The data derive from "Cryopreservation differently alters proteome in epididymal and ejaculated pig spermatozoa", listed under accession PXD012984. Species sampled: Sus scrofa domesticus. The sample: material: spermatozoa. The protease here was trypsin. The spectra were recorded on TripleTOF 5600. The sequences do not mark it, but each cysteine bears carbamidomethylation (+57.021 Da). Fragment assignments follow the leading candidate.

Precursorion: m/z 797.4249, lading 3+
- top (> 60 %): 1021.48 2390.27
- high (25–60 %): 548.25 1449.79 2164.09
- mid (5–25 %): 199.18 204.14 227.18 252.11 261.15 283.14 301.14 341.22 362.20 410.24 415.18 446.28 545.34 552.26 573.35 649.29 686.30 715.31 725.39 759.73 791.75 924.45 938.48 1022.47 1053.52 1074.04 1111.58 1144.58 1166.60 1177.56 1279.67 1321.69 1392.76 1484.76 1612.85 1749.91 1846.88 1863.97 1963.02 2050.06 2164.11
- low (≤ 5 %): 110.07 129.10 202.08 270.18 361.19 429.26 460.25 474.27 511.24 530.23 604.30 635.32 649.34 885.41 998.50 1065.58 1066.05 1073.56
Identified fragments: y(2) +GK at 204.14, y(3) +G at 261.15, y(4) +T at 362.20, y(6) +CL at 635.32, y(8) +RF at 938.48, y(9) +D at 1053.52, y(10) +I at 1166.60, y(11) +L at 1279.67, y(12) +L at 1392.76, y(13) +G at 1449.79, y(13)(2+) at 725.39, y(14) +Y at 1612.85, y(15) +H at 1749.91, y(16) +N at 1863.97, y(17) +V at 1963.02, y(18) +S at 2050.06, y(19) +N at 2164.09, y(20)(3+) +I at 759.73, b(2) +LI at 227.18, b(3) +N at 341.22, b(9) at 998.50, b(10) +L at 1111.58, b(18)(2+) at 1065.58, y(1)-18 at 129.10, y(19)-18(2+) at 1073.56, y(19)-17(2+) at 1074.04, b(4)-18 at 410.24, b(8)-17 at 924.45, a(2) at 199.18, precursor-17(3+) at 791.75, precursor at 2390.27, internal NS at 202.08, internal NH at 252.11, immonium H at 110.07
Candidates, best first: {"LINSVNHYGLLIDRFCLTGGK": 0.99}
PTMs: only the fixed ones
Intensity explained: 62%
Bonds covered: 17 of 20
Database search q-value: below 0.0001
Measured neutral mass: 2389.253 Da